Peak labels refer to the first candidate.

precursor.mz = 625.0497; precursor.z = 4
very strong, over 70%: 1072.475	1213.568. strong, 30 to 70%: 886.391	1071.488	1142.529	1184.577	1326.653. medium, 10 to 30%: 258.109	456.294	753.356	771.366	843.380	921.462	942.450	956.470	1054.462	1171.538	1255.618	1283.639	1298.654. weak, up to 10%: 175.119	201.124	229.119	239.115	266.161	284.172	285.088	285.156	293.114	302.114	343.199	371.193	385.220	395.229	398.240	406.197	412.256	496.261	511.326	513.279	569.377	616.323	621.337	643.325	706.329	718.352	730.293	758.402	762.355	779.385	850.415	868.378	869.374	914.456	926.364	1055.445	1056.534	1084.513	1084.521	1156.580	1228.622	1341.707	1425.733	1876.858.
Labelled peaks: 201.124 (DL-CO internal), 229.119 (DL internal), 239.115 (TH internal), 258.109 (b3), 266.161 (y2-H2O), 284.172 (y2), 293.114 (YE internal), 302.114 (WD internal), 343.199 (a4), 371.193 (b4), 385.220 (y3), 406.197 (YEI internal), 513.279 (y4), 621.337 (b6), 753.356 (y6-H2O), 758.402 (b7), 771.366 (y6), 868.378 (y7-H2O), 869.374 (y7-NH3), 886.391 (y7), 921.462 (b8), 1054.462 (y8-H2O), 1055.445 (y8-NH3), 1056.534 (a9), 1072.475 (y8), 1084.521 (b9), 1171.538 (y9), 1213.568 (b10), 1298.654 (a11), 1326.653 (b11), 1425.733 (b12), 1876.858 (y14)
What it could be:
1. AADLLHHYYEIVWDEEQTHK, probability 99%
Mass error: -0.5 ppm
Share of listed intensity explained: 61%
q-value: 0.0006
Protein match: UPF0227 protein HWQ14_18755 (HWQ14_18755, A0A7H8UI74)
Measured neutral mass: 2496.170 Da
Order not shown by the fragments: A1-D3, L5-H6, H19-K20

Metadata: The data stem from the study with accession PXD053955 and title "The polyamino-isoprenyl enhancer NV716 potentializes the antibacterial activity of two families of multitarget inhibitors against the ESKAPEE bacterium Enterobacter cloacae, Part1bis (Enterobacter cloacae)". Source species: Enterobacter cloacae. Sample conditions: strain: ATCC 23355; material: cell lysate; extract: streptavidin enrichment of click-labelled proteins. Digestion of the proteins employed trypsin. Mass spectrometer: Q Exactive Plus. These are deconvoluted peaks, so an ion of higher charge, the precursor included, can appear at its 1+ m/z.